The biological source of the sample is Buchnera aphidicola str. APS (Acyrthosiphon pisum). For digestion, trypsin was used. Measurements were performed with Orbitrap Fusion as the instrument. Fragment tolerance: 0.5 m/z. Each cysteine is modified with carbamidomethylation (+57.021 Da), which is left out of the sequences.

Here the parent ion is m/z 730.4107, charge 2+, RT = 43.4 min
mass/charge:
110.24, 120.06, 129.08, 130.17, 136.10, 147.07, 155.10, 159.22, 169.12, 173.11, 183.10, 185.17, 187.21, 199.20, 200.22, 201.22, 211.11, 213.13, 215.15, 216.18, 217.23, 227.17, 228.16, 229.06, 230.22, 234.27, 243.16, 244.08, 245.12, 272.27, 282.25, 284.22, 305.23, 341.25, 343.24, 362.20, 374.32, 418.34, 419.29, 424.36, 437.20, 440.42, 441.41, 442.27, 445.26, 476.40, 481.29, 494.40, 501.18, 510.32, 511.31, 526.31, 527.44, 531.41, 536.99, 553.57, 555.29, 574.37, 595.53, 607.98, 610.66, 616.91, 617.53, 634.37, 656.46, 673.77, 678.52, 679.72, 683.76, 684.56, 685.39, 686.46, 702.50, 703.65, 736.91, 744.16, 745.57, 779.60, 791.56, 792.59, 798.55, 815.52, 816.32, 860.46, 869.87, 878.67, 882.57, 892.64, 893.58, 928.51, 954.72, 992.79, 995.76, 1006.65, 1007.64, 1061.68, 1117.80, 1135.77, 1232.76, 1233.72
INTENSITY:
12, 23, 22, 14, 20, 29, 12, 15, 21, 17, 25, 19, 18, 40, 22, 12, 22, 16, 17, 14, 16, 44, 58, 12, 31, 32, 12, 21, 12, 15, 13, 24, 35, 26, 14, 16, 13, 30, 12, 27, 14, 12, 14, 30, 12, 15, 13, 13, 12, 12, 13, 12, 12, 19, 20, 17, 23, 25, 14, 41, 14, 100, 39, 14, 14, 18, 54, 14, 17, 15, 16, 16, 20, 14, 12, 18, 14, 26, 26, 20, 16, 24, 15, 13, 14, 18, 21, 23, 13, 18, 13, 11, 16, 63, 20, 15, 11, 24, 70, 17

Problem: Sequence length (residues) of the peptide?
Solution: It contains 13 residues.

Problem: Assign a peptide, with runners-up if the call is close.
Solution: INPENTIFLIASK
Reliability: very high
Other candidates: -

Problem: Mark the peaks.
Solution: y1+ +K = 147.07, y2+ +S = 234.27, y3+ +A = 305.23, y4+ +I = 418.34, y5+ +L = 531.41, y6+ +F = 678.52, y7+ +I = 791.56, y8+ +T = 892.64, y9+ +N = 1006.65, y10+ +E = 1135.77, y11+ +P = 1232.76, y11++ = 616.91, b2+ +IN = 228.16, y2-NH3+ = 217.23, b2-NH3+ = 211.11, b4-NH3+ = 437.20, Imm-F = 120.06, y8+ iso1 = 893.58, y9+ iso1 = 1007.64, y11+ iso1 = 1233.72

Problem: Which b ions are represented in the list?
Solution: b2.